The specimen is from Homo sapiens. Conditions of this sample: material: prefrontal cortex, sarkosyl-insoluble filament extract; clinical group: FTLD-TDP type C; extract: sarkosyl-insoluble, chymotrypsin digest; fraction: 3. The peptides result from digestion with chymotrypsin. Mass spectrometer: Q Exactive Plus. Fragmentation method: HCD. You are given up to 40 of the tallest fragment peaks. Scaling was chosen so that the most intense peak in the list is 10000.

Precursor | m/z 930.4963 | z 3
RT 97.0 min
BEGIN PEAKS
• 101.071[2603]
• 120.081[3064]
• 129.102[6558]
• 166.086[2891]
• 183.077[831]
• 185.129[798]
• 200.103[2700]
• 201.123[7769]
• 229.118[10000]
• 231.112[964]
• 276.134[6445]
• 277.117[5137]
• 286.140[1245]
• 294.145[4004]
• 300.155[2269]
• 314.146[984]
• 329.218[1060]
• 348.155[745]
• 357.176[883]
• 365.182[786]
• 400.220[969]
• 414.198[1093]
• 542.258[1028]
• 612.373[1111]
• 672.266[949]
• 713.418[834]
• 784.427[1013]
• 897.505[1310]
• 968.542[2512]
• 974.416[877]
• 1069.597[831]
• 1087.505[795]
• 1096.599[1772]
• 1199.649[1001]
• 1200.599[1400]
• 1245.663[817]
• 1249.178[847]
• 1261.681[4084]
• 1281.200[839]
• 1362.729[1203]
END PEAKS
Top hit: VEANQM(ox)LGDLIKVTPSSKIVGDLAQF (confidence 0.90)
PTMs: oxidation on M6
Molecular formula: C123H205N31O40S
Calculated mass: 2788.4681 Da
Precursor error: -0.4 ppm
Matched intensity: 78%
Bonds covered: 12 of 25
Taxon: Homo sapiens
What each peak is: 229.118 = b2; 201.123 = a2; 276.134 = y2-H2O; 277.117 = y2-NH3; 1261.681 = y12; 294.145 = y2; 120.081 = imm F; 166.086 = y1; 200.103 = AQ internal; 101.071 = imm Q; 300.155 = b3; 1200.599 = b11; 286.140 = LGD internal; 1362.729 = y13; 612.373 = PSSKIV internal; 414.198 = b4; 329.218 = KVT internal; 542.258 = b5; 314.146 = ANQ internal; 400.220 = PSSK internal; 672.266 = b6-NH3; 357.176 = GDLA internal; 974.416 = b9; 1245.663 = y23++; 185.129 = LA internal; 1087.505 = b10; 365.182 = y3; 348.155 = y3-NH3